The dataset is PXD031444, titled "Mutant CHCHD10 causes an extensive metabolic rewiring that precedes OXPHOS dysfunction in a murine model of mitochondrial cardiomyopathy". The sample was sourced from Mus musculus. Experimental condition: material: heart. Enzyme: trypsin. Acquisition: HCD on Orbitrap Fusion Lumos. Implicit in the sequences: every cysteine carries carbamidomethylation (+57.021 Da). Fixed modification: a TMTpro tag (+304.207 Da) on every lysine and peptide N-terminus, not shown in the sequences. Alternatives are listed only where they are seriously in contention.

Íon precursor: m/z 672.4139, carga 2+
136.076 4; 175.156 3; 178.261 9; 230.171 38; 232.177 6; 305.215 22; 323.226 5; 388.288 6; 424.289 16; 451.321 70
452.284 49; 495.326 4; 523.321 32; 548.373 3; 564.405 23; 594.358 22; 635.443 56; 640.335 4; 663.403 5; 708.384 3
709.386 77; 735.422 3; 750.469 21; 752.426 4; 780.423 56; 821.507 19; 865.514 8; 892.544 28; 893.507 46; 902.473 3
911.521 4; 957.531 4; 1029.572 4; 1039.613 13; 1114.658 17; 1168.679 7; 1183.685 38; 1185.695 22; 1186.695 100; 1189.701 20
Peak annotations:
whole tag 305.215
a1 424.289
y1 451.321
b1 452.284
a2 495.326
b2 523.321
y2 564.405
b3 594.358
y3 635.443
prec-18^2 663.403
b4 709.386
y4 750.469
a5 752.426
b5 780.423
y5 821.507
a6 865.514
y6 892.544
b6 893.507
Sequence: FAADAIK
Confidence: 0.99
Modified residues: only the fixed ones
Molecular formula: C50[13C]14H104N10[15N]4O16
Protein: Transaldolase (Taldo1, Q93092)
Residues: 315-321
Residues whose order the peaks leave open: none